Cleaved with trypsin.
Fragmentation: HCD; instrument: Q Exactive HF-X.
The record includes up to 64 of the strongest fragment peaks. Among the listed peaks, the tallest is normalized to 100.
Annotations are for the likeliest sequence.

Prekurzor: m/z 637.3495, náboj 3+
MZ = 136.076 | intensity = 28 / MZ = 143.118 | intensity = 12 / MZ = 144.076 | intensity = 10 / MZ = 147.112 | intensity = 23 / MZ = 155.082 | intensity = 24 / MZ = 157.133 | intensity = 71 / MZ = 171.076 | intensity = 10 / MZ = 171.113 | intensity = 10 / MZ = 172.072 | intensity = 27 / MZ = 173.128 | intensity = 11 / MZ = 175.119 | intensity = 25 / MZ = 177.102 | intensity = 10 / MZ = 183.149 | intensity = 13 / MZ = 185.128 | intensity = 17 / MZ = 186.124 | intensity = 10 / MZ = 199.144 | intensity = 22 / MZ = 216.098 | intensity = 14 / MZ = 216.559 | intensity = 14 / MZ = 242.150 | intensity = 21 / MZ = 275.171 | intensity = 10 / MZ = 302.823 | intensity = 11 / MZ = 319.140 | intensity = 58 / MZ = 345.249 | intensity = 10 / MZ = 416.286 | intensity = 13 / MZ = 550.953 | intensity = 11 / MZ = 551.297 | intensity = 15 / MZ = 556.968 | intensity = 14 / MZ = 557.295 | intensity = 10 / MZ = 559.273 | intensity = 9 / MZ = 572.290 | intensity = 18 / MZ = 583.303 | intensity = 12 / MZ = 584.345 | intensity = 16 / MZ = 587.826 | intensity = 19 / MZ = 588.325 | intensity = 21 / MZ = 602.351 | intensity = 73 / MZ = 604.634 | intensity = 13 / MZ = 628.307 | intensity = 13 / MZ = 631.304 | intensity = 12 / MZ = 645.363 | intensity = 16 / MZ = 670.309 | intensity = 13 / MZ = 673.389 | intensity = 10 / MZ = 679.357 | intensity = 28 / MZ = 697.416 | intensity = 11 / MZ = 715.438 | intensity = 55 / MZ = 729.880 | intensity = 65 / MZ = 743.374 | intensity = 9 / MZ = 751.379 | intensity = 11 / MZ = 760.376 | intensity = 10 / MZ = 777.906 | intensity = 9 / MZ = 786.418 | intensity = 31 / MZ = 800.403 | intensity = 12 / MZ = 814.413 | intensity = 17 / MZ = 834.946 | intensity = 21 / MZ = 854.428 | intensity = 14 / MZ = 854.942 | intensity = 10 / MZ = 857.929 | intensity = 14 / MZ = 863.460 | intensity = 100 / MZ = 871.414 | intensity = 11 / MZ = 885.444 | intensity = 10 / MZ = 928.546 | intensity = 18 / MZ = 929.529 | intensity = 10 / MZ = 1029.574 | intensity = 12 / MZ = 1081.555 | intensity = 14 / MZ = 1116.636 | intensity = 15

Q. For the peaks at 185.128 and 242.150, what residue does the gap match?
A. It works out to 57.022, which fits glycine (G) (residue mass 57.021).

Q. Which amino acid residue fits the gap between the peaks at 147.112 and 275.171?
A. A residue mass of 128.059, that of glutamine (Q), matches the observed gap of 128.059.

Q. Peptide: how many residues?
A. 18 residues.

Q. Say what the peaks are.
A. 147.112 (y1) | 275.171 (y2) | 645.363 (y5) | 760.376 (y6) | 679.357 (y12++) | 729.880 (y13++) | 786.418 (y14++) | 834.946 (y15++) | 556.968 (y15+++) | 863.460 (y16++) | 185.128 (b2) | 242.150 (b3) | 777.906 (y14-NH3++) | 854.942 (y16-NH3++) | 157.133 (a2)

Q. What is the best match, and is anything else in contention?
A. AIGPLTSSRGPLDLQEQK
Probability: 99%